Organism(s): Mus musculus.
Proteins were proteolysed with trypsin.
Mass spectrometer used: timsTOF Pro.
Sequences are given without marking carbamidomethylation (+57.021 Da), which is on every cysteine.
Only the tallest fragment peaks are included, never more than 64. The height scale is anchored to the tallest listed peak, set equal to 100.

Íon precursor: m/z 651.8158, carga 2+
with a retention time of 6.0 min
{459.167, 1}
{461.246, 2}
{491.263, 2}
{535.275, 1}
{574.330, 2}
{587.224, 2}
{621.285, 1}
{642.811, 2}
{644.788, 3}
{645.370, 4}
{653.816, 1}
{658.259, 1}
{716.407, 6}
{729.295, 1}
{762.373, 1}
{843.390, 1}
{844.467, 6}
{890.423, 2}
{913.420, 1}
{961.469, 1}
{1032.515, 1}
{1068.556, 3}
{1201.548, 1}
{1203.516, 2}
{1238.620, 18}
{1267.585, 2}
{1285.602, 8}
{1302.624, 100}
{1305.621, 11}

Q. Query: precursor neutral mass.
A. Result 1301.617 Da; calc: (m/z − 1.00728) × 2.

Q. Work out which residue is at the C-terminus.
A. R, arginine.

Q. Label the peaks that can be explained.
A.
y4+	461.25
y5+ +I	574.33
y6+ +A	645.37
y7+ +A	716.41
y8+ +Q	844.47
y9++ +H	491.26
y10+ +S	1068.56
b4+	459.17
b5+ +Q	587.22
b6+ +A	658.26
b7+ +A	729.30
b9+ +IA	913.42
precursor-H2O++	642.81
precursor+	1302.62

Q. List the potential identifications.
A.
#1 SM[Oxidation]SHQAAIASQR 99%

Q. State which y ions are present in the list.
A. y4, y5, y6, y7, y8, y9 and y10.

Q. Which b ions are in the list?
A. b4, b5, b6, b7 and b9.

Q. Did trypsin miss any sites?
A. It has none.